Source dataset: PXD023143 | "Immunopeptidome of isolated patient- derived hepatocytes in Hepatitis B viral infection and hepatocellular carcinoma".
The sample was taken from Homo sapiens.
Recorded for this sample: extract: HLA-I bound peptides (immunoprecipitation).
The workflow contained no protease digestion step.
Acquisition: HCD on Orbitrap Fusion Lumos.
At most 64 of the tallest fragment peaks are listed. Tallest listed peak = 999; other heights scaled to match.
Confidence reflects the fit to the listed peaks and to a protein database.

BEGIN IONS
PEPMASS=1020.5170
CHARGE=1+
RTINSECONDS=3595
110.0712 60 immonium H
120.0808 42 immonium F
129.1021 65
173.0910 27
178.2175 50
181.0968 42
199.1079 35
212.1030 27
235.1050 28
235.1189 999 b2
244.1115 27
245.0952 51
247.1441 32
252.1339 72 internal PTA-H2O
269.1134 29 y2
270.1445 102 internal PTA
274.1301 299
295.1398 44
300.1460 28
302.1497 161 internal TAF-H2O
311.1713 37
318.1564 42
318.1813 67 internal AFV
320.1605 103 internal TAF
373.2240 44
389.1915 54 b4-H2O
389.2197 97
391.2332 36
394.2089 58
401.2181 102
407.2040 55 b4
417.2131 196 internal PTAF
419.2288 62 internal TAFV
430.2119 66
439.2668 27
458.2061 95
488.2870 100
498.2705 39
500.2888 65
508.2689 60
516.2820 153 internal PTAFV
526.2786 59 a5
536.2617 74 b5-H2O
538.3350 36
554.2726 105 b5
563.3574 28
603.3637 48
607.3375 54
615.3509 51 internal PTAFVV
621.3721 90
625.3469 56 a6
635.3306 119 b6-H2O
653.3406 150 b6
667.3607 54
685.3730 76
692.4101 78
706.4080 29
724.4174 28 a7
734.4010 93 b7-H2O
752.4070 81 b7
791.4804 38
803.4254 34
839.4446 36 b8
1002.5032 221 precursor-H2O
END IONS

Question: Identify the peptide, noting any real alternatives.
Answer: HPTAFVVSY
ID confidence: 99%

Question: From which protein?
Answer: Antigen peptide transporter 1 (TAP1, Q03518), residues 136 to 144.

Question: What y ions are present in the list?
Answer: y2.